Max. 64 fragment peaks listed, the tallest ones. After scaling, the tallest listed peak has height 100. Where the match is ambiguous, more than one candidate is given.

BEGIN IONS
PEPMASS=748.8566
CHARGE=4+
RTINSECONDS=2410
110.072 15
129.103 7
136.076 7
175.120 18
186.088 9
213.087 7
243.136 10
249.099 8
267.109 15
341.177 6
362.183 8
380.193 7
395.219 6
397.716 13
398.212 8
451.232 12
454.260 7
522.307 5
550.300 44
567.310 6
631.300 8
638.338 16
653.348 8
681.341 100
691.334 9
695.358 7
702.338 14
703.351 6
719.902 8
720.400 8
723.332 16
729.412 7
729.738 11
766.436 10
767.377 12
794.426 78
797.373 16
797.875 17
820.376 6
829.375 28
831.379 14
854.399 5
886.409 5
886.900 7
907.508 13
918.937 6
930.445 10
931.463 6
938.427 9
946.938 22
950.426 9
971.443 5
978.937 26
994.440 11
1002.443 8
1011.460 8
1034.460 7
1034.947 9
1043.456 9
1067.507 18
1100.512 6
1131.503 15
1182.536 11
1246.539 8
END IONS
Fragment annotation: y1+ +R (175.120) | y5+ (631.300) | y6+ +A (702.338) | y7+ +E (831.379) | y8+ +Y (994.440) | y9+ +H (1131.503) | y10+ +D (1246.539) | y12++ +AK (723.332) | y14++ +PD (829.375) | y17++ +GAN (950.426) | y18++ +G (978.937) | y19++ +E (1043.456) | b2+ +HE (267.109) | b3+ +I (380.193) | b4+ +A (451.232) | b5+ +V (550.300) | b6+ +M (681.341) | b6++ (341.177) | b7+ +L (794.426) | b7++ (397.716) | b8+ +L (907.508) | b8++ (454.260) | b18++ (931.463) | y3-CH4SO+ (395.219) | y6-CH4SO+ (638.338) | y7-CH4SO+ (767.377) | y8-CH4SO+ (930.445) | y9-CH4SO+ (1067.507) | y10-CH4SO+ (1182.536) | y12-CH4SO++ (691.334) | y14-CH4SO++ (797.373) | y14-H2O++ (820.376) | y18-CH4SO++ (946.938) | y19-CH4SO++ (1011.460) | y19-H2O++ (1034.460) | y19-NH3++ (1034.947) | b2-H2O+ (249.099) | b3-H2O+ (362.183) | a5+ (522.307) | a6+ (653.348) | AN internal (186.088) | PD internal (213.087) | EI internal (243.136) | H immonium (110.072) | Y immonium (136.076) | y14-CH4SO++ M+1 (797.875)
Peptide call: HEIAVMLLEGGANPDAKDHYEATAM[+15.9949]HR
Probability correct: 99%
Formula: C127H198N38O42S2; Monoisotopic mass: 2991.3967 Da; Error: +0.2 ppm; Share of listed intensity explained: 85%; Backbone bonds with an ion: 18 of 26; Organism: Homo sapiens; Measured neutral mass: 2991.397 Da

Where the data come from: Source species: Homo sapiens. For digestion, trypsin was used. Fragmentation mode: HCD.